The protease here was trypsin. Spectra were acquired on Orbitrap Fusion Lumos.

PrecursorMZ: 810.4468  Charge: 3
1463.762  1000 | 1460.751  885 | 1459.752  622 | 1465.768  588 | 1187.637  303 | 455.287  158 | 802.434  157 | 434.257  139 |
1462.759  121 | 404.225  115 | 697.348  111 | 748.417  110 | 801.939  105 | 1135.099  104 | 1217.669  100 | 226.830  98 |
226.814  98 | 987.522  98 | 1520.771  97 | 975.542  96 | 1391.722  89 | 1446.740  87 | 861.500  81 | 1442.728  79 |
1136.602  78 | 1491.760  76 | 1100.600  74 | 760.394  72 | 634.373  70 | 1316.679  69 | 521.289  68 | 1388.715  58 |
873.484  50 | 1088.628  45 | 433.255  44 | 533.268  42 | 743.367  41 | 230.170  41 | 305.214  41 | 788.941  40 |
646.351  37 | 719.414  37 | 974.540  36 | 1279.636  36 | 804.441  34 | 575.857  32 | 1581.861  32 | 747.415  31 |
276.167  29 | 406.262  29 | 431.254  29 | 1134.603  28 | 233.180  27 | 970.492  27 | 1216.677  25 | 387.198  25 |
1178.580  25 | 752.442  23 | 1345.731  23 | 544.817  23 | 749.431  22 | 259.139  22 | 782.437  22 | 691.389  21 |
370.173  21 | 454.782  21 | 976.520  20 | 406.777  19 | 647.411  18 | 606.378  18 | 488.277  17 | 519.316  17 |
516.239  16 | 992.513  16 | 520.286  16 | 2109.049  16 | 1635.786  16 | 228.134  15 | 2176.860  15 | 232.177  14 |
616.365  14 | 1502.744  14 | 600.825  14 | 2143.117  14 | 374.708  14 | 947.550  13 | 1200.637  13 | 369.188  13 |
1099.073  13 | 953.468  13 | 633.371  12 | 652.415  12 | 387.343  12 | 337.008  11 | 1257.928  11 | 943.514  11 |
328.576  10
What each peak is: 691.39 = y6 | 992.51 = y9 +TAE | 1178.58 = y11 +GE | 1279.64 = y12 +T | 1520.77 = y14 +QL | 1635.79 = y15 +N(deam) | 455.29 = b3^2+ +(tmtpro)-GK(tmtpro)N(deam) | 519.32 = b4^2+ +Q | 575.86 = b5^2+ +L | 719.41 = b8^2+ +TGE | 943.51 = b12^2+ | 804.44 = precursor-18^3+ | 305.21 = whole tag
ID: (tmtpro)-GK(tmtpro)N(deam)QLTGETAEFAQVAR - 75%
Measured neutral mass: 2428.319 Da